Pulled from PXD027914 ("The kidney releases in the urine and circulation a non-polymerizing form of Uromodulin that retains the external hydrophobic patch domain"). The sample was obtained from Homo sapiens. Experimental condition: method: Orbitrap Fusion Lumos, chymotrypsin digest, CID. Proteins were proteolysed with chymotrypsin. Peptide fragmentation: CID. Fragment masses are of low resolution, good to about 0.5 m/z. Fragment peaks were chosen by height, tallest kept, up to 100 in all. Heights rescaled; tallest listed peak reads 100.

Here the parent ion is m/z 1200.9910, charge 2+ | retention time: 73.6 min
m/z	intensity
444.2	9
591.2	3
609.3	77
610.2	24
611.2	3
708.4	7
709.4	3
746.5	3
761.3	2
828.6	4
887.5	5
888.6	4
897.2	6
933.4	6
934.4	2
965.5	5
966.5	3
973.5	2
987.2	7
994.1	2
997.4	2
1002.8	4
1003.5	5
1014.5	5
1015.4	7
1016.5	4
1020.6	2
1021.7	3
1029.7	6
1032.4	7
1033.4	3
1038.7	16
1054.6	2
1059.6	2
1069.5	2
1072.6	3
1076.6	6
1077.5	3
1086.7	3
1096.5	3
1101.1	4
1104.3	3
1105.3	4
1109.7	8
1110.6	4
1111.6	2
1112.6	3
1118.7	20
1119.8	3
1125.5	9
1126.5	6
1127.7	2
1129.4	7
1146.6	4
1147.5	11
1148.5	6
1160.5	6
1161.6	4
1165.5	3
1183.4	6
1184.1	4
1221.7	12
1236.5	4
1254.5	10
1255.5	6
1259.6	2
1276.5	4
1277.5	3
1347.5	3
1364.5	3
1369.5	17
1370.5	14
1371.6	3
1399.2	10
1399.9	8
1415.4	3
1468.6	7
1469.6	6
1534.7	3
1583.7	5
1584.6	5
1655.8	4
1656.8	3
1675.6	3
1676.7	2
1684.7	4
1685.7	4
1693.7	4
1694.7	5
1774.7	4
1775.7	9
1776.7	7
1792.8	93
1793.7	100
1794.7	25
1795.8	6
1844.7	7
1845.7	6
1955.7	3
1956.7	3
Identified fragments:
609.3,y5
708.4,y6 +V
965.5,y8 +KE
1125.5,y9 +C(cam)
1254.5,y10 +E
1369.5,y11 +D
1468.6,y12 +V
1583.7,y13 +D
1684.7,y14 +T
1844.7,y15 +C(cam)
933.4,b9
1032.4,b10 +V
1147.5,b11 +D
1276.5,b12 +E
1693.7,b15 +C(cam)KE
1792.8,b16 +V
1038.7,b19^2 +PDA
1118.7,b20^2 +C(cam)
591.2,y5-18
1236.5,y10-18
1014.5,b10-18
1015.4,b10-17
1259.6,b12-17
1675.6,b15-18
1774.7,b16-18
1775.7,b16-17
610.2,y5+i
709.4,y6+i
934.4,b9+i
966.5,y8+i
1016.5,b10-17+i
1033.4,b10+i
1126.5,y9+i
1148.5,b11+i
1255.5,y10+i
1277.5,b12+i
1370.5,y11+i
1469.6,y12+i
1584.6,y13+i
1685.7,y14+i
1694.7,b15+i
1776.7,b16-17+i
1793.7,b16+i
1845.7,y15+i
Proposed peptide: SGNGIQC(cam)TDVDEC(cam)KEVPDAC(cam)F, 0.99
Modifications: carbamidomethylation on C7, carbamidomethylation on C13 and carbamidomethylation on C20 | Elemental formula: C96H149N27O39S3 | Backbone bonds with an ion: 12 of 20 | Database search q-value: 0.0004 | Measured neutral mass: 2399.967 Da | Stretches of unproven order: S1-Q6, K14-E15, P17-A19